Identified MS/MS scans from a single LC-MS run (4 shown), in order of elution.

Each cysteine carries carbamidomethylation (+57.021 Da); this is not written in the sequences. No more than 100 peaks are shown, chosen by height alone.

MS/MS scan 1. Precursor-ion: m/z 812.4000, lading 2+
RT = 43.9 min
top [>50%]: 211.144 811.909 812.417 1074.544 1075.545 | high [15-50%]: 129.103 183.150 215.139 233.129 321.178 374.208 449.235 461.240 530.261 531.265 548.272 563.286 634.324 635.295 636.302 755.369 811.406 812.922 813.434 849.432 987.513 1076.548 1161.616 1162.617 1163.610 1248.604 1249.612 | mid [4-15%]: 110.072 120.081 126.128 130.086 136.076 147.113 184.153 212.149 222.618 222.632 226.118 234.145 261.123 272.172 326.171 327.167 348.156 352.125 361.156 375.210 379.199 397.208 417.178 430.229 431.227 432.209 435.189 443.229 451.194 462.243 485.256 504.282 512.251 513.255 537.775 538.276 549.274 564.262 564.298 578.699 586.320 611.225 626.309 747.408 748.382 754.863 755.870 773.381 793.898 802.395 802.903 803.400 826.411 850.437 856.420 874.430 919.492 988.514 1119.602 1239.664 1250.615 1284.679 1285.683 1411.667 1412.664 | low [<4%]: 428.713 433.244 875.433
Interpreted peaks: 147.113 y1+ | 234.145 y2+ | 321.178 y3+ | 449.235 y4+ | 564.262 y5+ | 635.295 y6+ | 748.382 y7+ | 849.432 y8+ | 1074.544 y10+ | 537.775 y10++ | 1248.604 y12+ | 1411.667 y13+ | 129.103 y1-H2O+ | 130.086 y1-NH3+ | 431.227 y4-H2O+ | 432.209 y4-NH3+ | 327.167 internal PQT | 435.189 internal YSSP | 626.309 internal PQTLAD | 136.076 imm. Y | 538.276 y10++ iso1 | 636.302 y6+ iso1 | 850.437 y8+ iso1 | 1075.545 y10+ iso1 | 1076.548 y10+ iso2 | 1249.612 y12+ iso1 | 1250.615 y12+ iso2 | 1412.664 y13+ iso1
Candidate: [+42.0106]-IGYSSPQTLADQSSK (99%)
Error: +4.1 ppm
Explained intensity: 29%
Cleavages seen: 11 of 14
Organism: Homo sapiens

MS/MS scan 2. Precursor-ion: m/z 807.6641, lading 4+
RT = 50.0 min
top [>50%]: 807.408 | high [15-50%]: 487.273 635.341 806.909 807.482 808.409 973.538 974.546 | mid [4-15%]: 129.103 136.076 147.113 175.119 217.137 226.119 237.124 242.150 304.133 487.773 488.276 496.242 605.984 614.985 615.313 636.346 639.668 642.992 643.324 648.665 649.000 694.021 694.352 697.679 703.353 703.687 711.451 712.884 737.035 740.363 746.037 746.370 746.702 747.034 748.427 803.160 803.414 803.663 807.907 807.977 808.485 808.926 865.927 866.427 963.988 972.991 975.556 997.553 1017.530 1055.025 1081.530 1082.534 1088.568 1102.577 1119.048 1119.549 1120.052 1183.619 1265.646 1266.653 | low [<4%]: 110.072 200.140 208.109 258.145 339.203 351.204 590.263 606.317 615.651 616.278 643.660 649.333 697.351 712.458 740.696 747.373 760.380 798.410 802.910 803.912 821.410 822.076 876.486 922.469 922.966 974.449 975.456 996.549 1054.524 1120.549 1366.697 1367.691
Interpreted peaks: 147.113 y1+ | 635.341 y5+ | 748.427 y6+ | 876.486 y7+ | 973.538 y8+ | 487.273 y8++ | 1102.577 y9+ | 1265.646 y10+ | 1366.697 y11+ | 226.119 b2+ | 129.103 y1-H2O+ | 258.145 y2-H2O+ | 208.109 b2-H2O+ | 760.380 b14-NH3++ | 865.927 b16-NH3++ | 922.469 b17-NH3++ | 972.991 b18-NH3++ | 1054.524 b19-NH3++ | 1119.048 b20-NH3++ | 802.910 precursor-H2O++++ | 803.160 precursor-NH3++++ | 242.150 internal QL | 339.203 internal PQL | 110.072 imm. H | 136.076 imm. Y | 487.773 y8++ iso1 | 488.276 y8++ iso2 | 636.346 y5+ iso1 | 803.414 precursor-NH3++++ iso1 | 803.663 precursor-NH3++++ iso2 | 803.912 precursor-NH3++++ iso3 | 866.427 b16-NH3++ iso1 | 922.966 b17-NH3++ iso1 | 974.546 y8+ iso1 | 975.556 y8+ iso2 | 1055.025 b19-NH3++ iso1 | 1119.549 b20-NH3++ iso1 | 1120.052 b20-NH3++ iso2 | 1120.549 b20-NH3++ iso3 | 1266.653 y10+ iso1 | 1367.691 y11+ iso1
Candidate: QPAVSHPGHRPDKEPNLTYEPQLPYVEK picked at isotope +1 (90%)
Explained intensity: 39%
Cleavages seen: 9 of 27
Organism: Homo sapiens

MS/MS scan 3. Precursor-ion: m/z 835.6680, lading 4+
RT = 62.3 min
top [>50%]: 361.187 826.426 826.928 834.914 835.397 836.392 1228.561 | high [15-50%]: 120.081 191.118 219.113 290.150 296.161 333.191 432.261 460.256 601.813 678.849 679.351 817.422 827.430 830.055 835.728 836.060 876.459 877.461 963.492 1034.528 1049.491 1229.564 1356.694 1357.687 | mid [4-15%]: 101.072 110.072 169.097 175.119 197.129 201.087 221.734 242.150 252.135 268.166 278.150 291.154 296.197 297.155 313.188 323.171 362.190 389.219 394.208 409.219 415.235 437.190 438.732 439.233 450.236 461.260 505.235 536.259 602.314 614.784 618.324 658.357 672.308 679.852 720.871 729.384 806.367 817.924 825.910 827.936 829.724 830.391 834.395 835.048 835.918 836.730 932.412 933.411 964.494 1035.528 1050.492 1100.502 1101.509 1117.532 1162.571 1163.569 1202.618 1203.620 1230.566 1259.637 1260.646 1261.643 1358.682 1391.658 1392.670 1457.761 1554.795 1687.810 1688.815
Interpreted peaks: 175.119 y1+ | 409.219 y3+ | 876.459 y7+ | 438.732 y7++ | 963.492 y8+ | 1034.528 y9+ | 1202.618 y11+ | 601.813 y11++ | 1259.637 y12+ | 1356.694 y13+ | 678.849 y13++ | 1554.795 y15+ | 826.426 y16++ | 219.113 b2+ | 290.150 b3+ | 361.187 b4+ | 460.256 b5+ | 658.357 b7+ | 1391.658 b14+ | 1687.810 b17+ | 817.422 y16-H2O++ | 191.118 a2+ | 333.191 a4+ | 432.261 a5+ | 169.097 internal AP | 197.129 internal VP | 242.150 internal QL | 252.135 internal PGP | 268.166 internal AVP | 278.150 internal PPT-H2O | 296.161 internal PPT | 297.155 internal PAQ | 323.171 internal QPP | 389.219 internal FAAV | 394.208 internal PAQP | 450.236 internal PPTPG | 101.072 imm. Q | 110.072 imm. H | 120.081 imm. F | 291.154 b3+ iso1 | 362.190 b4+ iso1 | 439.233 y7++ iso1 | 461.260 b5+ iso1 | 602.314 y11++ iso1 | 679.351 y13++ iso1 | 679.852 y13++ iso2 | 817.924 y16-H2O++ iso1 | 826.928 y16++ iso1 | 827.430 y16++ iso2 | 827.936 y16++ iso3 | 877.461 y7+ iso1 | 964.494 y8+ iso1 | 1035.528 y9+ iso1 | 1203.620 y11+ iso1 | 1260.646 y12+ iso1 | 1261.643 y12+ iso2 | 1357.687 y13+ iso1 | 1358.682 y13+ iso2 | 1392.670 b14+ iso1 | 1688.815 b17+ iso1
Candidate: AFAAVPTSHPPEDAPAQPPTPGPAASPEQLSFR picked at isotope +1 (90%)
Explained intensity: 63%
Cleavages seen: 16 of 32
Organism: Homo sapiens

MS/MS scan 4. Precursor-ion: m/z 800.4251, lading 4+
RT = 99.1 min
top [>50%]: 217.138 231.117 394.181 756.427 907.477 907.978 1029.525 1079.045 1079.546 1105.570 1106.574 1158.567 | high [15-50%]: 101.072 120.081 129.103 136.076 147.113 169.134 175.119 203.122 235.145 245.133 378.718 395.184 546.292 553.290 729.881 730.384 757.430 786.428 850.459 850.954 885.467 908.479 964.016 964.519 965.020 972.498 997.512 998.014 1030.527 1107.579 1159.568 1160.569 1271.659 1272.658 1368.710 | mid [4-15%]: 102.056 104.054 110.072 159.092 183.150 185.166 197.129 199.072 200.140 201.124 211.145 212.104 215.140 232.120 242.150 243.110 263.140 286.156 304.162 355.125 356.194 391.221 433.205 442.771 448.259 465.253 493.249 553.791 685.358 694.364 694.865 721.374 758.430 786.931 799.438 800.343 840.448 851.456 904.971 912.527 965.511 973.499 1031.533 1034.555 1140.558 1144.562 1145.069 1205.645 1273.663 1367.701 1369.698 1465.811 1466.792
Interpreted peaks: 175.119 y1+ | 304.162 y2+ | 433.205 y3+ | 546.292 y4+ | 756.427 y6+ | 378.718 y6++ | 885.467 y7+ | 972.498 y8+ | 1029.525 y9+ | 1158.567 y10+ | 1271.659 y11+ | 912.527 b8+ | 694.364 b13++ | 729.881 b14++ | 786.428 b15++ | 850.459 b16++ | 907.477 b17++ | 964.016 b18++ | 1140.558 y10-H2O+ | 1367.701 y12-NH3+ | 391.221 b7-H2O++ | 448.259 b8-NH3++ | 685.358 b13-H2O++ | 721.374 b14-NH3++ | 356.194 internal LQN | 101.072 imm. Q | 102.056 imm. E | 694.865 b13++ iso1 | 730.384 b14++ iso1 | 757.430 y6+ iso1 | 758.430 y6+ iso2 | 786.931 b15++ iso1 | 850.954 b16++ iso1 | 851.456 b16++ iso2 | 907.978 b17++ iso1 | 908.479 b17++ iso2 | 964.519 b18++ iso1 | 965.020 b18++ iso2 | 973.499 y8+ iso1 | 1030.527 y9+ iso1 | 1031.533 y9+ iso2 | 1159.568 y10+ iso1 | 1160.569 y10+ iso2 | 1272.658 y11+ iso1 | 1273.663 y11+ iso2 | 1368.710 y12-NH3+ iso1
Candidate: RKADLNTITESSAALQNLIEGSEPILEER picked at isotope +1 (90%)
Explained intensity: 49%
Cleavages seen: 16 of 28
Organism: Homo sapiens

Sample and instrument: Source species: Homo sapiens. Sample details: material: kidney tissue; method: LC-MS/MS, Q Exactive HF. Proteolytic enzyme: trypsin. Fragmentation was carried out by HCD.